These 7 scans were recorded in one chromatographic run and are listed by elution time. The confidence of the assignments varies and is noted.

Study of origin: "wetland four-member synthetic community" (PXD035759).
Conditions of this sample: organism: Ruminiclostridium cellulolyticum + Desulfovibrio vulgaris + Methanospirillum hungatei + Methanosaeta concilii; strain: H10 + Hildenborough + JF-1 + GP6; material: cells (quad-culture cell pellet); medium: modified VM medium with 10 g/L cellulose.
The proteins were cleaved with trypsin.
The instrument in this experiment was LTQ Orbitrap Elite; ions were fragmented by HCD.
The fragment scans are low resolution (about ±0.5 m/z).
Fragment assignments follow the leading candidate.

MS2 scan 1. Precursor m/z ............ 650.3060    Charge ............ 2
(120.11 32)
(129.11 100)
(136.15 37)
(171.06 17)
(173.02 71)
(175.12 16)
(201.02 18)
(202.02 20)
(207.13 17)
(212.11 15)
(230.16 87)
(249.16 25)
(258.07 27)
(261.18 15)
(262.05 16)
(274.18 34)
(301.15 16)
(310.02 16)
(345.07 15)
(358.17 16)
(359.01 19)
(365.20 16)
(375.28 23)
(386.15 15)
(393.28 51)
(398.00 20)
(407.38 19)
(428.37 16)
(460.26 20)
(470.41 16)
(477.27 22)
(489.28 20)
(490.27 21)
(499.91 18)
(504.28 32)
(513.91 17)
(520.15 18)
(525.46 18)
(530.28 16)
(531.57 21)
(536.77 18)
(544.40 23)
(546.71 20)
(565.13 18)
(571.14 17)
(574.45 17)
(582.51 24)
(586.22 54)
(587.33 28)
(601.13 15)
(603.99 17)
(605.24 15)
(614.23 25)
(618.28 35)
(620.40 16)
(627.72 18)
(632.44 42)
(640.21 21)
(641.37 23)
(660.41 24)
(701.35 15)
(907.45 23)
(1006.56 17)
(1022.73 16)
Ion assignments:
* 120.11 = y1+
* 136.15 = immonium Y
* 207.13 = y2+
* 212.11 = b2-H2O+
* 230.16 = b2+
* 365.20 = a3+
* 375.28 = b3-H2O+
* 393.28 = b3+
* 490.27 = b4+
* 641.37 = p-H2O++
* 660.41 = b6-H2O+
* 907.45 = y9+
* 1006.56 = b9+
First choice: TKYPSTVDNSST (99%)
Mods: none | Cleavage: one end was not made by the enzyme

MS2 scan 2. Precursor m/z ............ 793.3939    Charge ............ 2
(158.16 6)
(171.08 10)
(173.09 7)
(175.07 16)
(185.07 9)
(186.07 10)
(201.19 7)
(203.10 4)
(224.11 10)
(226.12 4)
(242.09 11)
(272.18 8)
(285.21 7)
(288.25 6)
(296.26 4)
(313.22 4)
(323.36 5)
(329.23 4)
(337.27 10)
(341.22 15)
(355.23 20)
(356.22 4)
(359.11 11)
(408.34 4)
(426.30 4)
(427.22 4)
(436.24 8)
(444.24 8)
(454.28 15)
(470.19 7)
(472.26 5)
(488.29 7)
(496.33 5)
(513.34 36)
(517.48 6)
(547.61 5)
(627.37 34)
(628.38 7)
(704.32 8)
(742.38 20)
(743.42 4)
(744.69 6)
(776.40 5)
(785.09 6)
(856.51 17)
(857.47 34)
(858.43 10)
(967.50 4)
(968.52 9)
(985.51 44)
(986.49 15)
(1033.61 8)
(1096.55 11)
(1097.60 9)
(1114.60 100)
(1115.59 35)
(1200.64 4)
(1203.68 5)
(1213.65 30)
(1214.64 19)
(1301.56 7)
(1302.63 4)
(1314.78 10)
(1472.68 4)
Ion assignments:
* 158.16 = y1-NH3+
* 171.08 = b2+
* 175.07 = y1+
* 272.18 = b3+
* 288.25 = y2+
* 355.23 = b4-H2O+
* 444.24 = a5+
* 454.28 = b5-H2O+
* 472.26 = b5+
* 496.33 = y4-NH3+
* 513.34 = y4+
* 627.37 = y5+
* 628.38 = y5+ isotope
* 742.38 = y6+
* 743.42 = y6+ isotope
* 857.47 = y7+
* 858.43 = y7+ isotope
* 967.50 = y8-H2O+
* 968.52 = y8-NH3+
* 985.51 = y8+
* 986.49 = y8+ isotope
* 1096.55 = y9-H2O+
* 1097.60 = y9-H2O+ isotope
* 1114.60 = y9+
* 1115.59 = y9+ isotope
* 1213.65 = y10+
* 1214.64 = y10+ isotope
* 1314.78 = y11+
* 1472.68 = y13+
First choice: IGTTVEQN[Deamidated]DNPQIR (55%); alternatively IGTTVEQ[Deamidated]NDNPQIR (25%); alternatively IGTTVEQNDN[Deamidated]PQIR (15%)

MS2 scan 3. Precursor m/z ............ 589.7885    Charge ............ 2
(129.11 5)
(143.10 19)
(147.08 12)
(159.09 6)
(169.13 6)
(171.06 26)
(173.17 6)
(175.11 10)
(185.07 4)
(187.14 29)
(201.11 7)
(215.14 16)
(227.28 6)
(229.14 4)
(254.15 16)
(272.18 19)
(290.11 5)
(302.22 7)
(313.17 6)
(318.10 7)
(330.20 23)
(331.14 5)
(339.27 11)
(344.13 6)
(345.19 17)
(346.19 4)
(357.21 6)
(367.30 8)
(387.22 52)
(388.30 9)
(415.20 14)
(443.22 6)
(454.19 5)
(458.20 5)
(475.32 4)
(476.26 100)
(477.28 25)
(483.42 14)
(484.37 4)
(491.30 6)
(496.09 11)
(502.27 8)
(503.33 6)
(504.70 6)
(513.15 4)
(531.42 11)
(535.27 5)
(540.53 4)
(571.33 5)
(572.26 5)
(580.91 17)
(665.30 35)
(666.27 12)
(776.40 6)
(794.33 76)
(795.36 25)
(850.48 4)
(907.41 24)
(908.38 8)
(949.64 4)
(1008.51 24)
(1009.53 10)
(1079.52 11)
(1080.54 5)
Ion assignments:
* 143.10 = a2+
* 171.06 = b2+
* 175.11 = y1+
* 254.15 = b3-H2O+
* 272.18 = b3+
* 290.11 = y2+
* 357.21 = a4+
* 367.30 = b4-H2O+
* 387.22 = y3+
* 388.30 = y3+ isotope
* 454.19 = y7++
* 502.27 = y4+
* 504.70 = y8++
* 531.42 = y9-H2O++
* 580.91 = p-H2O++
* 665.30 = y5+
* 666.27 = y5+ isotope
* 776.40 = y6-H2O+
* 794.33 = y6+
* 795.36 = y6+ isotope
* 907.41 = y7+
* 908.38 = y7+ isotope
* 1008.51 = y8+
* 1009.53 = y8+ isotope
* 1079.52 = y9+
* 1080.54 = y9+ isotope
First choice: VATIEYDPN[Deamidated]R (98%)
Mods: deamidation on N9

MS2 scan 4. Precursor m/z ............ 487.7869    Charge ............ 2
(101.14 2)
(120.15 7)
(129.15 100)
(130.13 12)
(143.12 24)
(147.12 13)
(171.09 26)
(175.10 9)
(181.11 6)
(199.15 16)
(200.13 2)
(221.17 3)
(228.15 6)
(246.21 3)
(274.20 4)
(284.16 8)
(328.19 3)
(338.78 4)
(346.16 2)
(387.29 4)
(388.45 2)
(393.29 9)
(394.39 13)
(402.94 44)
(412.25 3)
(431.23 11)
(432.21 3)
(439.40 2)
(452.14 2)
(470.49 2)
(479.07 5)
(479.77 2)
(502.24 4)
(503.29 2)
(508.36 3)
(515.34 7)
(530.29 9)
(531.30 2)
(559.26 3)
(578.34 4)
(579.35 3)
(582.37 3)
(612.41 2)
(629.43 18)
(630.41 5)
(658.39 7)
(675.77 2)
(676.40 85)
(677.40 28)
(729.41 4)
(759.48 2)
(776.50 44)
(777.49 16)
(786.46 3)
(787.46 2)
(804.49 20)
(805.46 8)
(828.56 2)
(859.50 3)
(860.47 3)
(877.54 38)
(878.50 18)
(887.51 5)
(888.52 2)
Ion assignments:
* 120.15 = immonium F
* 129.15 = y1-H2O+
* 143.12 = a2+
* 147.12 = y1+
* 171.09 = b2+
* 228.15 = y2-H2O+
* 246.21 = y2+
* 338.78 = y6++
* 393.29 = y3+
* 402.94 = y7++
* 508.36 = y4+
* 582.37 = b6+
* 658.39 = y6-H2O+
* 676.40 = y6+
* 677.40 = y6+ isotope
* 729.41 = b7+
* 786.46 = y7-H2O+
* 804.49 = y7+
* 805.46 = y7+ isotope
* 828.56 = b8+
First choice: AVKPADFVK (99%)
Mods: none | Cleavage: one end was not made by the enzyme

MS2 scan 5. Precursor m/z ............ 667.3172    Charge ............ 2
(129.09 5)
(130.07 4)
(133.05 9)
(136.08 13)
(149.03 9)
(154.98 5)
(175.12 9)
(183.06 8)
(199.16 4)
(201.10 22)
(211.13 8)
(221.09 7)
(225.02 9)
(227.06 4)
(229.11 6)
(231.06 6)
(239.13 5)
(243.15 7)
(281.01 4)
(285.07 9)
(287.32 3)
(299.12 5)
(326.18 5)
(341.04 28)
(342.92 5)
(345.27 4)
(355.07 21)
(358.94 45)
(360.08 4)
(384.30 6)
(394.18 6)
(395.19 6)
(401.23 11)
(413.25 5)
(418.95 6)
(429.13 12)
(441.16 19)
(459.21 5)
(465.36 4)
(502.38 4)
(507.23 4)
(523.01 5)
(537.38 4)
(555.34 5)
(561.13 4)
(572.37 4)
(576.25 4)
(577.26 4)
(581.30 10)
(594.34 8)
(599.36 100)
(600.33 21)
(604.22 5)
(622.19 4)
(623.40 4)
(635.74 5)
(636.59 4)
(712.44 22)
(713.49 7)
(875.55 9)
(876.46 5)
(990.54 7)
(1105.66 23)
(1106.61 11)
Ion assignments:
* 136.08 = immonium Y
* 175.12 = y1+
* 201.10 = a2+
* 211.13 = b2-H2O+
* 229.11 = b2+
* 326.18 = b3-H2O+
* 384.30 = y3-NH3+
* 401.23 = y3+
* 441.16 = b4-H2O+
* 459.21 = b4+
* 502.38 = y4+
* 581.30 = y5-H2O+
* 599.36 = y5+
* 600.33 = y5+ isotope
* 604.22 = b5-H2O+
* 622.19 = b5+
* 712.44 = y6+
* 713.49 = y6+ isotope
* 875.55 = y7+
* 876.46 = y7+ isotope
* 990.54 = y8+
* 1105.66 = y9+
* 1106.61 = y9+ isotope
First choice: EVDN[Deamidated]YIPTPER (99%)
Mods: deamidation on N4

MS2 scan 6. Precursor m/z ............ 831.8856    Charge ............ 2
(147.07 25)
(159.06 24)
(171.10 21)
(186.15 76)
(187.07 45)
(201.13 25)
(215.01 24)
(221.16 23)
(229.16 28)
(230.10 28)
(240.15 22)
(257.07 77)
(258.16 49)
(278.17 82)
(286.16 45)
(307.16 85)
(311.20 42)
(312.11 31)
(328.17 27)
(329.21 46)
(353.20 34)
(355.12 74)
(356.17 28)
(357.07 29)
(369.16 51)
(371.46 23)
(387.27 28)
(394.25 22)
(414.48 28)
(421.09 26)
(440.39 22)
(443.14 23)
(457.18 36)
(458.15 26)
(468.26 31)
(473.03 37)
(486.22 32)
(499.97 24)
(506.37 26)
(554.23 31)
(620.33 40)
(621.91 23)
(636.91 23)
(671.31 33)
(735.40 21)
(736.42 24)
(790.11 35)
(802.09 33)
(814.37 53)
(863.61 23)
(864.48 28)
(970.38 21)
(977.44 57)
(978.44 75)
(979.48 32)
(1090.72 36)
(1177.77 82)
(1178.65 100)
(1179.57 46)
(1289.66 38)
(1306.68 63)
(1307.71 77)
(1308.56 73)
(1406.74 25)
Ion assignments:
* 147.07 = y1+
* 186.15 = b2+
* 229.16 = a3+
* 240.15 = b3-NH3+
* 257.07 = b3+
* 278.17 = y2+
* 328.17 = a4+
* 356.17 = b4+
* 468.26 = b5-NH3+
* 506.37 = y4+
* 554.23 = b6-H2O+
* 620.33 = y5+
* 735.40 = y6+
* 864.48 = y7+
* 978.44 = y8+
* 979.48 = y8+ isotope
* 1178.65 = y10+
* 1179.57 = y10+ isotope
* 1307.71 = y11+
* 1308.56 = y11+ isotope
* 1406.74 = y12+
First choice: ANAVESLNQ[Deamidated]DNLDMK (50%); alternatively AN[Deamidated]AVESLNQDNLDMK (25%); alternatively ANAVESLN[Deamidated]QDNLDMK (20%)

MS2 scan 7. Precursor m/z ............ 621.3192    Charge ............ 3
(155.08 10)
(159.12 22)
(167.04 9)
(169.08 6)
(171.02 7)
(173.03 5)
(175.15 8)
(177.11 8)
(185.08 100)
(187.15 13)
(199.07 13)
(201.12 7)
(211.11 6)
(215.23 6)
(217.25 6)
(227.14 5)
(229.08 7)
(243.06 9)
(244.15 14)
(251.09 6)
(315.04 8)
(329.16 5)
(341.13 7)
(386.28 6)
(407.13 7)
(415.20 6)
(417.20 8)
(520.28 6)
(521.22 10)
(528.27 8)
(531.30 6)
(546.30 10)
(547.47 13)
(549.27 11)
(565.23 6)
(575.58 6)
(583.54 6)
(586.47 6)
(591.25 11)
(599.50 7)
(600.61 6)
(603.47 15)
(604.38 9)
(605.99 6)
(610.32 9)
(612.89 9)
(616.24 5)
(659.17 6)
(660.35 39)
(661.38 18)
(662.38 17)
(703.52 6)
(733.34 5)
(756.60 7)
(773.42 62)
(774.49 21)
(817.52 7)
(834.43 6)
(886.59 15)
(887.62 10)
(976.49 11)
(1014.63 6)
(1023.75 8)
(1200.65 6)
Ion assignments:
* 159.12 = immonium W
* 329.16 = b3+
* 386.28 = b4+
* 417.20 = y4+
* 528.27 = y5-H2O+
* 531.30 = b5-H2O+
* 546.30 = y5+
* 549.27 = b5+
* 565.23 = y10++
* 660.35 = y6+
* 661.38 = y6+ isotope
* 733.34 = b7+
* 773.42 = y7+
* 774.49 = y7+ isotope
* 886.59 = y8+
* 887.62 = y8+ isotope
* 976.49 = b9+
* 1014.63 = y9+
* 1200.65 = y11+
First choice: AAWGYIADQILNENGVK (99%)
Mods: none | Cleavage: one end was not made by the enzyme